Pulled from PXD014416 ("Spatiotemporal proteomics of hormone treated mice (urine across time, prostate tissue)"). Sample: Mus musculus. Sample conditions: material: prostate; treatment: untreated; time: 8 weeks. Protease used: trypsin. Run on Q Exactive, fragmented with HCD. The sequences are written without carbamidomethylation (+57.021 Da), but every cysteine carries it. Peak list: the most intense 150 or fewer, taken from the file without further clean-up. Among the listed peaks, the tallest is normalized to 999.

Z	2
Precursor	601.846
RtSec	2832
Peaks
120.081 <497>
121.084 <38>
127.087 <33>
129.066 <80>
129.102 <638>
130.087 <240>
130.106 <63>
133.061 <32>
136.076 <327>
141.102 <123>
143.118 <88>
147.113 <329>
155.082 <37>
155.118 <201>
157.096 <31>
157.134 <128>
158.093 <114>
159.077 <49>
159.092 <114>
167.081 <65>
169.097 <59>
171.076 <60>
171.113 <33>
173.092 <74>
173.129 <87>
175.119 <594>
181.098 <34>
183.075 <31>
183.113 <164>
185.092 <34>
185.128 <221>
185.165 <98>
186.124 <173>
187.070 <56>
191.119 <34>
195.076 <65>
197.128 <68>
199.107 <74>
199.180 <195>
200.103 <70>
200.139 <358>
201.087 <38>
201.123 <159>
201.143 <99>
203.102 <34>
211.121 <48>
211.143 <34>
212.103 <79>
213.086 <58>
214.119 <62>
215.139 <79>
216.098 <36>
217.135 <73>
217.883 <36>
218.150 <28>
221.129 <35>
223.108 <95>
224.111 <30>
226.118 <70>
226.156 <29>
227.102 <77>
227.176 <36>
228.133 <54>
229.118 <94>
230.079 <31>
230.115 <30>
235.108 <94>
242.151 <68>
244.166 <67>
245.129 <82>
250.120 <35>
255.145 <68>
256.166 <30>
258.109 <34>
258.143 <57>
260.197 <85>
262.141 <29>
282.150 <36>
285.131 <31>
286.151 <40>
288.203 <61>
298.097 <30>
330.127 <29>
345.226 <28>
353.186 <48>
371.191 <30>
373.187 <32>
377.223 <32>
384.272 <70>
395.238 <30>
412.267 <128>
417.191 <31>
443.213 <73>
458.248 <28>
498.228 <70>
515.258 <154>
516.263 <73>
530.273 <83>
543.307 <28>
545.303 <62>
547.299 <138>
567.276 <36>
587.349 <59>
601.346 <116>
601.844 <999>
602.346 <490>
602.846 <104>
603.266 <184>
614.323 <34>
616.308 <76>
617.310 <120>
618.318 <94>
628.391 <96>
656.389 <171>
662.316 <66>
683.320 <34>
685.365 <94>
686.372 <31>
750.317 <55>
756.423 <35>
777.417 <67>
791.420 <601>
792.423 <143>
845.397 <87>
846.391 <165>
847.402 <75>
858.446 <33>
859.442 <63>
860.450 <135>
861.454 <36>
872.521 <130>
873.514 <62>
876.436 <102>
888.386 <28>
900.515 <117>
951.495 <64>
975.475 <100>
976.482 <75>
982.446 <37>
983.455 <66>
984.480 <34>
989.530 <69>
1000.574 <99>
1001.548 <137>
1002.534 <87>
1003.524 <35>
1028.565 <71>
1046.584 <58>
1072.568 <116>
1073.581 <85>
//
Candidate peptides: {"LAARPFPFQR": "98%"}
Backbone bonds with an ion: 8 of 9
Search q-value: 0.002
Protein match: TRPM8 channel-associated factor 3 (Tcaf3, Q6QR59)
Location: 692-701
Species: Mus musculus
Interpreted peaks:
* 120.081 = imm(F)
* 121.084 = imm(F) iso1
* 157.134 = a2
* 158.093 = y1-NH3
* 175.119 = y1
* 185.128 = b2
* 256.166 = b3
* 286.151 = y2-NH3
* 373.187 = internal PFQ
* 377.223 = b7++
* 384.272 = a4
* 395.238 = b4-NH3
* 412.267 = b4
* 530.273 = y4-NH3
* 545.303 = y9++
* 547.299 = y4
* 601.844 = precursor++
* 602.346 = precursor++ iso1
* 602.846 = precursor++ iso2
* 617.310 = internal PFPFQ
* 618.318 = internal PFPFQ iso1
* 628.391 = a6
* 656.389 = b6
* 791.420 = y6
* 792.423 = y6 iso1
* 900.515 = b8
* 1000.574 = a9
* 1028.565 = b9
* 1072.568 = y9-NH3